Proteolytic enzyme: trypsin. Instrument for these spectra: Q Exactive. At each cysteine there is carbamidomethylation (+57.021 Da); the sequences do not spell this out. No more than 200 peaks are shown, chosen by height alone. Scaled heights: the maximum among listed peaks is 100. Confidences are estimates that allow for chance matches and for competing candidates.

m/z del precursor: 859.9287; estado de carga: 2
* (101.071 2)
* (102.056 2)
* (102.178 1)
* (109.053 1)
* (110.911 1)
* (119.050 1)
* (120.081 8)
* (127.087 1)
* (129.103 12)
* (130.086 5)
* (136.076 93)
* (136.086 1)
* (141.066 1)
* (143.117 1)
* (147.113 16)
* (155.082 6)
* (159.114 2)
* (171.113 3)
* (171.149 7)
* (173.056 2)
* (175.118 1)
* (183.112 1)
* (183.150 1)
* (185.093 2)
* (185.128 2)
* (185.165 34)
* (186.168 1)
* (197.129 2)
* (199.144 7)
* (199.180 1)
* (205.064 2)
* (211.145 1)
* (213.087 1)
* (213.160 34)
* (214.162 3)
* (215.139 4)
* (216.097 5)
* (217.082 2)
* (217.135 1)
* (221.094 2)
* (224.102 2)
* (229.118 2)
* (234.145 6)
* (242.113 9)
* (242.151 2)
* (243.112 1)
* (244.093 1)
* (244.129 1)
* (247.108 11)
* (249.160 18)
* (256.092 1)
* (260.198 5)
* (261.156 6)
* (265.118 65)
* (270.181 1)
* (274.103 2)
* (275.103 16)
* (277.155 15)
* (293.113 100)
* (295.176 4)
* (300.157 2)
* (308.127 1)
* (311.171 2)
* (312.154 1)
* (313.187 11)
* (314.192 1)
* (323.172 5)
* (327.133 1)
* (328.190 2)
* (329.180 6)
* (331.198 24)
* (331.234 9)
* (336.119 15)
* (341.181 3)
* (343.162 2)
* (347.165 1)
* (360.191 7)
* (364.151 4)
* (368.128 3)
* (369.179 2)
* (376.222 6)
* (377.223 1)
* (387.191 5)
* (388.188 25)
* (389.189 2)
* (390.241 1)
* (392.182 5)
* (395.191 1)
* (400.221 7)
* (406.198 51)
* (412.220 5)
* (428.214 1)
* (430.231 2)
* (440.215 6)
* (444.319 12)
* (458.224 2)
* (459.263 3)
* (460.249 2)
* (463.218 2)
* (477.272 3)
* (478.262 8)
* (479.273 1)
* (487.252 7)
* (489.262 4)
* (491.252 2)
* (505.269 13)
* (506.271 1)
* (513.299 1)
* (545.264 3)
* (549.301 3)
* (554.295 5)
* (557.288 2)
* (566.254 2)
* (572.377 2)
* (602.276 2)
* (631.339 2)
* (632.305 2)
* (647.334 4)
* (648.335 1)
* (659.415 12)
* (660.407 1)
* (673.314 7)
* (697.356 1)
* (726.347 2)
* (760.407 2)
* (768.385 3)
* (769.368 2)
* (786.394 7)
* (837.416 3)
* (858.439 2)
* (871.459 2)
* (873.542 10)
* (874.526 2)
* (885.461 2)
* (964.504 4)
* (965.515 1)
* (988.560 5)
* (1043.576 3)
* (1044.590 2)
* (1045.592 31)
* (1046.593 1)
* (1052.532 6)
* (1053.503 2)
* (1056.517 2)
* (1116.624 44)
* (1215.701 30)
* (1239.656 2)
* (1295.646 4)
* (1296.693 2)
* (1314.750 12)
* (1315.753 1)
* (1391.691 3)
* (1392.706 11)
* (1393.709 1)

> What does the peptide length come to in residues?
Length: 15 residues.

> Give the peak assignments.
y1+ +K: 147.113
y2+ +S: 234.145
y3+ +P: 331.198
y4+ +F: 478.262
y5+ +A: 549.301
y10++: 554.295
b2+ +GD: 173.056
b3+ +Y: 336.119
y1-H2O+: 129.103
y1-NH3+: 130.086
y3-H2O+: 313.187
a3+: 308.127
imm(Q): 101.071
imm(F): 120.081
imm(Y): 136.076
y3-H2O+ M+1: 314.192

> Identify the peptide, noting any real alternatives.
* GDYLYGM[+15.9949]LQIAFPSK, probability 0.99
Probable co-eluting peptide: EYIVVAGDTLSQIALK, 2+, precursor 860.48. Ions: y2+ 260.198, b2+ 293.113, y3+ 331.234, b3+ 406.198, y4+ 444.319, b4+ 505.269, y5+ 572.377, y8+ 873.542, y10+ 1045.592, y11+ 1116.624, y12+ 1215.701